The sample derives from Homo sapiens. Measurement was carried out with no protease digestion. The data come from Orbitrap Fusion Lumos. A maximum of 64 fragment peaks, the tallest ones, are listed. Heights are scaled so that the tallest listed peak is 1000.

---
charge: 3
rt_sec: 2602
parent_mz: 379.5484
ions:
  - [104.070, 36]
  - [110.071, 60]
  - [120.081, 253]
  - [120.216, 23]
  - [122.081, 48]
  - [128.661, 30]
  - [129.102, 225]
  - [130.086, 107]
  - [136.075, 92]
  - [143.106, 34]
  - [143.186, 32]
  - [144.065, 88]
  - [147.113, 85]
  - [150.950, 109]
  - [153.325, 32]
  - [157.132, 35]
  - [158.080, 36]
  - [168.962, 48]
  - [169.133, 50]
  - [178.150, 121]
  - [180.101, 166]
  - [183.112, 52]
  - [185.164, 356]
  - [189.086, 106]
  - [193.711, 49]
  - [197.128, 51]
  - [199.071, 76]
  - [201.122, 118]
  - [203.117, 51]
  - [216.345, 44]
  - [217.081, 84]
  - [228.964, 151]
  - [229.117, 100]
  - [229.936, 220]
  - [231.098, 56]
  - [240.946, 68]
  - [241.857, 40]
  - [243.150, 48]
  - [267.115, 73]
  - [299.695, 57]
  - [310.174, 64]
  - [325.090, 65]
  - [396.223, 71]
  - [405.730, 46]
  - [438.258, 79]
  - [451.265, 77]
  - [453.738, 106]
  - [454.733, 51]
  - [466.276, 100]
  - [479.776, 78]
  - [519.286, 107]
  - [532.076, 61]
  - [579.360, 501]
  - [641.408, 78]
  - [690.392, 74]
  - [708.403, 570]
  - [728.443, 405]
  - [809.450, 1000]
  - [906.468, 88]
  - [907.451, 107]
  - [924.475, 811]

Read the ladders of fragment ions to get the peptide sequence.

Since the precursor at m/z 379.5484 has charge 3+, its neutral mass is 1135.623 Da.

y series, reading in from the C-terminus, initial value water plus a proton (19.018):
y1 147.113: +128.095 = K
y2 310.174: +163.061 = Y
y3 466.276: +156.102 = R
y4 579.360: +113.084 = L/I
y5 708.403: +129.043 = E
y6 809.450: +101.047 = T
y7 924.475: +115.025 = D
From the last y ion to the intact peptide (MH+): 212.16 = possibly L/I + V (order not shown)

So far the sequence reads [212.16 Da]DTELRYK, with masses in place of the unread parts. Leu and Ile weigh the same, so both are written L.

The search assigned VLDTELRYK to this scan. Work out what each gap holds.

VL accounts for the 212.16 gap (calc. 212.152).
Its calculated mass is 1135.624 Da, and the precursor gives 1135.623.

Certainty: 99%
Identified fragments:
  809.450 y6
  924.475 y7
  708.403 y5
  579.360 y4
  185.164 a2
  129.102 y1-H2O
  201.122 int(LD-CO)
  519.286 y8^2+
  130.086 y1-NH3
  907.451 y7-NH3
  453.738 y7-H2O^2+
  189.086 int(DT-CO)
  466.276 y3
  229.117 int(LD)
  136.075 imm Y
  906.468 y7-H2O
  147.113 y1
  217.081 int(DT)
  199.071 int(DT-H2O)
  690.392 y5-H2O
  396.223 y6-H2O^2+
  310.174 y2
  231.098 int(TE)